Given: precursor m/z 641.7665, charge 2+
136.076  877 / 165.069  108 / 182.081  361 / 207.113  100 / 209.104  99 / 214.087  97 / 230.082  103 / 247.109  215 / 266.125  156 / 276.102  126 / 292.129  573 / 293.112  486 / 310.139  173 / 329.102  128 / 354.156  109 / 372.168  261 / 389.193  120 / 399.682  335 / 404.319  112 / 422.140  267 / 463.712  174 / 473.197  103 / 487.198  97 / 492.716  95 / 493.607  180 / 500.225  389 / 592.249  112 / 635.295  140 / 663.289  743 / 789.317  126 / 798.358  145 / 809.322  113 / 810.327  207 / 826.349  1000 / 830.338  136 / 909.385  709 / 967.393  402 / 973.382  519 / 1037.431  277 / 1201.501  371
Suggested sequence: YAHQYYM(+15.99)QY
Confidence: firm, 99%
Alternative assignments: none in contention
Mods: oxidation on M7 | Elemental formula: C60H75N13O17S | Backbone bonds with an ion: 6 of 8 | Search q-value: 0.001 | Protein: Homocysteine-responsive endoplasmic reticulum-resident ubiquitin-like domain member 2 protein (HERPUD2, Q9BSE4) | Location: 198-206 | Neutral mass: 1281.518 Da
Peak identities: 136.08 -> imm. Y; 182.08 -> y1+; 207.11 -> a2+; 209.10 -> internal-AH; 266.13 -> internal-HQ; 276.10 -> internal-M(+15.99)Q; 292.13 -> y2-H2O+; 293.11 -> y2-NH3+; 310.14 -> y2+; 354.16 -> b3-H2O+; 372.17 -> b3+; 487.20 -> b7++; 500.23 -> b4+; 592.25 -> internal-HQYY; 635.30 -> a5+; 663.29 -> b5+; 798.36 -> a6+; 809.32 -> b6-NH3+; 826.35 -> b6+; 909.39 -> b7-CH4SO+; 973.38 -> b7+

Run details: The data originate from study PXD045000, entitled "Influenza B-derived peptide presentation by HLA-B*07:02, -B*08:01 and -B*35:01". Taxon: Homo sapiens. Conditions of this sample: strain: C1R.B*35:01; material: B-lymphoblastoid cells; genotype: transfected with HLA-B*35:01; treatment: uninfected; extract: HLA class I peptides immunopurified with W6/32 antibody; fraction: pool 6. Prep note: protease digestion skipped. Data were collected on Q Exactive.